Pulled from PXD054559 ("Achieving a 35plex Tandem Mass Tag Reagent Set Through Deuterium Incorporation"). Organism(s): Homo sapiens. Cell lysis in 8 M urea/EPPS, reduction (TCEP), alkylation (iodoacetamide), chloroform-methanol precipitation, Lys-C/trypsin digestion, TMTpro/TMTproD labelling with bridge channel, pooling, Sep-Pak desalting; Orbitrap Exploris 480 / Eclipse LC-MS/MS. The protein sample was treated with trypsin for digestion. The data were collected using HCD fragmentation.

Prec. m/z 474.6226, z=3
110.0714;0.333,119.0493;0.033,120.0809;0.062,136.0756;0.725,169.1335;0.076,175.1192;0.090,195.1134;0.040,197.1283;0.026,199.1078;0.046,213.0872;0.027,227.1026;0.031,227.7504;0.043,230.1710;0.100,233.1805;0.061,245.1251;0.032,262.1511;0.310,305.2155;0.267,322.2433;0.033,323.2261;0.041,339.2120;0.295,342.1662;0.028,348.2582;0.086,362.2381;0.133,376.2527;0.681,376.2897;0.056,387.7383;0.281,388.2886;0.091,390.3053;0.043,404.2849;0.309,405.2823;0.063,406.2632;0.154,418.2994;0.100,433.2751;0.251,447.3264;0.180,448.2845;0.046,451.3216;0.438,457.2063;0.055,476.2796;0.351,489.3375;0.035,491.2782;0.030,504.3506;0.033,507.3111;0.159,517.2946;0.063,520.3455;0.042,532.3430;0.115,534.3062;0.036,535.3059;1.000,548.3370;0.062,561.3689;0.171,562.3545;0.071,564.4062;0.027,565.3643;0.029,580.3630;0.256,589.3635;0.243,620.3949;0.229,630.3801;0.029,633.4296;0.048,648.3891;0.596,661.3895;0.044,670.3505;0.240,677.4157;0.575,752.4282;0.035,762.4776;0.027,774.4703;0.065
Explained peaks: 451.3216 [y1]; 580.3630 [y2]; 677.4157 [y3]; 339.2120 [y3++]; 774.4703 [y4]; 387.7383 [y4++]; 406.2632 [b1]; 535.3059 [b2]; 648.3891 [b3]; 562.3545 [y2-H2O]; 517.2946 [b2-H2O]; 630.3801 [b3-H2O]; 507.3111 [a2]; 620.3949 [a3]; 195.1134 [int(PP)]; 199.1078 [int(PE-CO)]; 227.1026 [int(PE)]; 305.2155 [cleaved tag]
Candidate peptides: {"[TMTpro]-TELPPEK[TMTpro]": "secure"}
Monoisotopic mass: 1420.8423 Da
Share of listed intensity explained: 45%
Backbone bonds with an ion: 6 of 6
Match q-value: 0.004
Protein match: Echinoderm microtubule-associated protein-like 4 (EML4, Q9HC35)
Position in protein: 252-258